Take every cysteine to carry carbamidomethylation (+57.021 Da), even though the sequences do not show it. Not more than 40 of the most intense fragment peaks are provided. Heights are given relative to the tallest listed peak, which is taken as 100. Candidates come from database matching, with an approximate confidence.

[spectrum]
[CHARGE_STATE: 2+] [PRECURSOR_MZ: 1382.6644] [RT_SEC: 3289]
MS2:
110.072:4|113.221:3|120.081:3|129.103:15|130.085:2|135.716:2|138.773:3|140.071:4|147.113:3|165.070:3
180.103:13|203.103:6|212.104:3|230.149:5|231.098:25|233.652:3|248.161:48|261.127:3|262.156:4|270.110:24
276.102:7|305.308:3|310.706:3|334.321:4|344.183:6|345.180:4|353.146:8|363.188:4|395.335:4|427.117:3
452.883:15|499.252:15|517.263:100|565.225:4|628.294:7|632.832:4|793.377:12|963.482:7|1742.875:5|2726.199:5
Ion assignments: 110.072 = Imm-H, 120.081 = Imm-F, 129.103 = y1-H2O, 130.085 = y1-NH3, 147.113 = y1, 203.103 = a2, 230.149 = y2-H2O, 231.098 = b2, 248.161 = y2, 261.127 = internal-LM(+15.99), 270.110 = internal-PGD, 276.102 = internal-M(+15.99)Q, 344.183 = b3, 345.180 = y3-H2O, 363.188 = y3, 499.252 = y5-H2O, 517.263 = y5, 628.294 = y6-H2O, 793.377 = y7, 963.482 = y9
Proposed peptides: {"TELM(+15.99)QASLDQSVTHLMGLFEPGDTK": "55%", "TELMQASLDQSVTHLM(+15.99)GLFEPGDTK": "35%"}
Localization is not certain.
Protein's organism: Homo sapiens

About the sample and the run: The sample was obtained from Homo sapiens. Digest: trypsin. Peptides were fragmented with HCD.